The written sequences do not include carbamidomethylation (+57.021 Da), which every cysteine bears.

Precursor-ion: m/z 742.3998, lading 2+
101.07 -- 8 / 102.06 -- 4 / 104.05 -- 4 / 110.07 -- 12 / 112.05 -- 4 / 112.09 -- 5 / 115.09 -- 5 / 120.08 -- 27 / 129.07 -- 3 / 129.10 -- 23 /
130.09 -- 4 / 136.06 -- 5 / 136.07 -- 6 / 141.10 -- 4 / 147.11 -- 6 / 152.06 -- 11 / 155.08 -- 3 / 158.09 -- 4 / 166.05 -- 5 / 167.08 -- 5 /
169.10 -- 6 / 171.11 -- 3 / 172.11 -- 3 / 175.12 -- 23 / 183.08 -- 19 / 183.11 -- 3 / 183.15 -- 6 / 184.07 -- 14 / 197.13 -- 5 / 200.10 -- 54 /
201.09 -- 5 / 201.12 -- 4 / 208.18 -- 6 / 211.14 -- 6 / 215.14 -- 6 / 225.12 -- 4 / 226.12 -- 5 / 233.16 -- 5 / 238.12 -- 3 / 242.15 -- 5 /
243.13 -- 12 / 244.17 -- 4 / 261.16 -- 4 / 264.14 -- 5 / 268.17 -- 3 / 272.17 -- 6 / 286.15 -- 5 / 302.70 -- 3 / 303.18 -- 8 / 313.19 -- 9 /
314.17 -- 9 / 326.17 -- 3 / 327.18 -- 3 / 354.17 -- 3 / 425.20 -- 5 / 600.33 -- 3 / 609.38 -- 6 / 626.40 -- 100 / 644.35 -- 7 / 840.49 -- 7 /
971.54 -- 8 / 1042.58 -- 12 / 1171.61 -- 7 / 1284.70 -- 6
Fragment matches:
101.07 → imm. Q
102.06 → imm. E
104.05 → imm. M
112.09 → imm. R-NH3
158.09 → y1-NH3+
172.11 → a2+
175.12 → y1+
183.08 → b2-NH3+
183.15 → internal PL-CO
200.10 → b2+
201.09 → internal EA
211.14 → internal PL
215.14 → internal LE-CO
225.12 → internal LE-H2O
242.15 → internal QL
243.13 → internal LE
286.15 → y2-NH3+
303.18 → y2+
313.19 → b3+
314.17 → internal LEA
326.17 → internal DPL
425.20 → b4-NH3+
609.38 → y5-NH3+
626.40 → y5+
840.49 → y7+
971.54 → y8+
1042.58 → y9+
1171.61 → y10+
1284.70 → y11+
Interpretation: AQLEAMVDPLIQR - very strong, 99%
PTMs: none; Molecular formula: C64H110N18O20S; Theoretical neutral mass: 1482.7864 Da; Matched intensity: 62%; Cleavages seen: 8 of 12; Order taken from the database: A1-Q2, V7-D8, P9-I11

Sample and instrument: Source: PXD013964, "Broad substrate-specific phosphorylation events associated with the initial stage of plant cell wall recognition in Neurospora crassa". Organism: Neurospora crassa. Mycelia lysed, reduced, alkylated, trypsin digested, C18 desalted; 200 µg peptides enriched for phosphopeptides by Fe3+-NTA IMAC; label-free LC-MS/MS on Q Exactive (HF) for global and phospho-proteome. Experimental condition: strain: FGSC 2489; genotype: wild type; medium: Vogel's salts, pre-grown on 2% sucrose; treatment: D-xylose; dose: 2 mM; time: 2 minute; extract: IMAC phosphopeptide enrichment. Proteins were cut into peptides with trypsin.